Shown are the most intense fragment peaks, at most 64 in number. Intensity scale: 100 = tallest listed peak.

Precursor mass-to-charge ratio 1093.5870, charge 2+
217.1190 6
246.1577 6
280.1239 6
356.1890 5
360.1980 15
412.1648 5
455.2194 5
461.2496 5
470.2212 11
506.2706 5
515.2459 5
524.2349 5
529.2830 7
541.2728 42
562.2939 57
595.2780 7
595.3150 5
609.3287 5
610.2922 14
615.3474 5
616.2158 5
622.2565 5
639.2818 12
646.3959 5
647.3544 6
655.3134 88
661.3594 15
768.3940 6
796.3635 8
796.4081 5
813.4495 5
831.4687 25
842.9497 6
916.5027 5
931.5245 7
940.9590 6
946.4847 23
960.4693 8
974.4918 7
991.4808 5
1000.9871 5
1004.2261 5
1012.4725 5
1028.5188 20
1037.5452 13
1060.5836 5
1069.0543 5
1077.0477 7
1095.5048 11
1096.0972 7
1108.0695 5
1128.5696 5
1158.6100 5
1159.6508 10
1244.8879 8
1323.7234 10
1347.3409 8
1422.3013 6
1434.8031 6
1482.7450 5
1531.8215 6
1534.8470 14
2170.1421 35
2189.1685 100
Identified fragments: 356.1890 b3 | 360.1980 y3 | 461.2496 y4 | 541.2728 b5 | 562.2939 y5 | 655.3134 b6 | 661.3594 y6 | 813.4495 y8-H2O | 831.4687 y8 | 946.4847 y9 | 1028.5188 b9 | 1434.8031 y13 | 1531.8215 y14
Sequences that fit: {"NLQNANPLYVIDGLVTTANR": 0.99}
Chemical formula: C95H156N28O31
Calculated monoisotopic mass: 2185.1491 Da
Precursor mass error: +4.7 ppm
Intensity explained: 40%
Bonds covered: 11 of 19
Source protein: SusC-like TonB-dependent receptor (Fjoh_2020, A5FIC3)
Position in protein: 177-196
Precursor neutral mass: 2185.159 Da
Order not shown by the fragments: N1-Q3, N4-A5, L8-Y9, V10-I11, G13-L14, A18-R20

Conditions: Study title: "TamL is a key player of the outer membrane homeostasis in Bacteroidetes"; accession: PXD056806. Derived from Flavobacterium johnsoniae. Experimental condition: medium: CYE medium. Protein cleavage by trypsin. For these measurements the instrument was timsTOF Pro.